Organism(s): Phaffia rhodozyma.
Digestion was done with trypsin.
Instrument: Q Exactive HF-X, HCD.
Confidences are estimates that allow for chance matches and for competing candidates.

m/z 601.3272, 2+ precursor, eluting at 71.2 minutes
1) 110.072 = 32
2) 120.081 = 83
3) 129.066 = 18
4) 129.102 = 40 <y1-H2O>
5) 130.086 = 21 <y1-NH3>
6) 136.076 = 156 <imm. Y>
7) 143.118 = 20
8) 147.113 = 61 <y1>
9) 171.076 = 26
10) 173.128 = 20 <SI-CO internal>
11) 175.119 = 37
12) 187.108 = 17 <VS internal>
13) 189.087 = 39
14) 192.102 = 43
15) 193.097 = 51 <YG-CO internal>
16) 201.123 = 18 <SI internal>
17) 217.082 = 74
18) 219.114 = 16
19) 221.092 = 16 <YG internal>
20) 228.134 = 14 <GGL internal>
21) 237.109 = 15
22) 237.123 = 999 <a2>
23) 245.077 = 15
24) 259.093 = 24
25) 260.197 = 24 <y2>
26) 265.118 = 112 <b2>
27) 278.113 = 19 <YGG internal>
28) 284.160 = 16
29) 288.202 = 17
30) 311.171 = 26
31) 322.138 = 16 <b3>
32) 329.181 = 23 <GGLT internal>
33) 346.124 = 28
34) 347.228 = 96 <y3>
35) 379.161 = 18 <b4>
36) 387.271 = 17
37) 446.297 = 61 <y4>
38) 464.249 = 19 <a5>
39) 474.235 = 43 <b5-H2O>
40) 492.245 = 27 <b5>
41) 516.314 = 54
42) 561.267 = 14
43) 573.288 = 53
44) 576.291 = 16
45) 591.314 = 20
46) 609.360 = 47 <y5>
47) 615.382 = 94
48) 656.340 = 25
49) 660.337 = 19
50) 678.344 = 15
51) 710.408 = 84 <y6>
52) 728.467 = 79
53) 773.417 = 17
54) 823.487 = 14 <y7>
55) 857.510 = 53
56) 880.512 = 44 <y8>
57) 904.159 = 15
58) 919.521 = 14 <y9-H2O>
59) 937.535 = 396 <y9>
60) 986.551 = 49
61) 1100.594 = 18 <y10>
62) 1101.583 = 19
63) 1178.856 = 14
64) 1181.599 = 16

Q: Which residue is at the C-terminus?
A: Lysine, i.e. K.

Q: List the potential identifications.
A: {"TYGGLTYVSIK": "99%"}
Looks chimeric with: TDEELVEVIR (2+, m/z 601.82): 175.119 y1; 217.082 b2; 288.202 y2; 346.124 b3; 387.271 y3; 516.314 y4; 615.382 y5; 728.467 y6; 857.510 y7; 986.551 y8; 1101.583 y9